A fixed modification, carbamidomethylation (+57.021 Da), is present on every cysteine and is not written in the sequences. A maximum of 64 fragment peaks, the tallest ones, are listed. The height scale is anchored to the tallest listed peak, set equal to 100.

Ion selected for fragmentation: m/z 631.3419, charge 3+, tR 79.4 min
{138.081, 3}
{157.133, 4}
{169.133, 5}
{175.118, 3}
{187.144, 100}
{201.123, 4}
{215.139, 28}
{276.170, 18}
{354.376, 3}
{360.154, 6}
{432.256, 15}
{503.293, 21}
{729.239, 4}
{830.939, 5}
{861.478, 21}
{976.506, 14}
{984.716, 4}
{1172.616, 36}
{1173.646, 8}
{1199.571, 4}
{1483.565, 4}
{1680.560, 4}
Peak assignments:
- y1, 175.12
- y4, 432.26
- y5, 503.29
- y9, 861.48
- y10, 976.51
- y12, 1172.62
- b2, 215.14
- b16++, 830.94
- a2, 187.14
- SL internal, 201.12
- FK internal, 276.17
Likeliest peptide: TLETFKPVN(deam)SGTLASLGR
Assignment confidence: highly likely, 90%
Molecular formula: C83H138N22O28; Precursor error: -0.6 ppm; Share of listed intensity explained: 84%; Cleavages seen: 8 of 17; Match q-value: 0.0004; Protein's organism: Bacillus subtilis; Residues the ladder does not order: T1-L2, E3-K6, P7-V8, S10-L13, S15-L16

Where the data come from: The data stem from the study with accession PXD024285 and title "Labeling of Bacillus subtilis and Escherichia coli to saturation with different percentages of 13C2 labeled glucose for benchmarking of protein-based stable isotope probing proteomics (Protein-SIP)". The study's record names Escherichia coli and Bacillus subtilis subsp. subtilis 6051-HGW. Recorded for this sample: strain: ATCC 6051; material: cells; medium: Bacillus minimal medium with glucose; treatment: glucose-2-13C labeling; dose: 0% 13C2 glucose (natural abundance). Digestion was done with trypsin. Mass spectrometer Q Exactive Plus, fragmentation HCD.